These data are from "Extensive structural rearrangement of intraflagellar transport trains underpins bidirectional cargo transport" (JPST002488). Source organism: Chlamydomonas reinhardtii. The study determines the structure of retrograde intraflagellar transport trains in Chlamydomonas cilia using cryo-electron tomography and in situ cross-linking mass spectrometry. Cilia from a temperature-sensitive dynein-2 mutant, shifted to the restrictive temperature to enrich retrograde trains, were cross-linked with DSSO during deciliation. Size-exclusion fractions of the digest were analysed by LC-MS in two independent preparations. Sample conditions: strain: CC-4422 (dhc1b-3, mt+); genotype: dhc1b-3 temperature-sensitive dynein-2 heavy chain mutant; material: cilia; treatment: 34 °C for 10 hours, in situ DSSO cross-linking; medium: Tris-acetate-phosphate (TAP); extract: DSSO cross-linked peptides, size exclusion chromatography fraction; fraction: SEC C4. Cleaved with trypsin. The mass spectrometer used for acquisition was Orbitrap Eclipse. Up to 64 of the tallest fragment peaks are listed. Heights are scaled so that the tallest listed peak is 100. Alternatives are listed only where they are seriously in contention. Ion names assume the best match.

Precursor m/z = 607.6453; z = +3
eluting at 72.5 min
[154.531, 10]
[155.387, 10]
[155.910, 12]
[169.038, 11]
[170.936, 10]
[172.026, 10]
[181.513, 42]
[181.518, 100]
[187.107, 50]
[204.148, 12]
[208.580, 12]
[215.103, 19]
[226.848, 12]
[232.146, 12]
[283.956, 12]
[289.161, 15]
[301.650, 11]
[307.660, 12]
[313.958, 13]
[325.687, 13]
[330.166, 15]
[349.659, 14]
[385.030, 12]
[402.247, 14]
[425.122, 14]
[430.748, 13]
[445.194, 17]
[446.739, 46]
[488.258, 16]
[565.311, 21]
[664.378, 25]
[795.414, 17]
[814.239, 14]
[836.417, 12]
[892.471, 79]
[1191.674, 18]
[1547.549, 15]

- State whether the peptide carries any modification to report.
  Nope.

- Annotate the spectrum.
  289.161 y2; 402.247 y3; 565.311 y4; 664.378 y5; 795.414 y6; 892.471 y7; 446.739 y7 2+; 215.103 b2; 445.194 b4; 488.258 y8-H2O 2+; 187.107 a2; 330.166 int. VTE

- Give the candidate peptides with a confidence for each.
  DVTEVIGNTPMVYLNR
Chance of being right: 99%

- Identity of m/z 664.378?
  m/z 664.378 is labelled y5, which refers to the last 5 residues (VYLNR), charge 1+.

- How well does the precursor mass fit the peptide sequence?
  Since the calculated m/z is 607.6452, the error works out to +0.1 ppm.

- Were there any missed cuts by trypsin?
  Zero missed sites.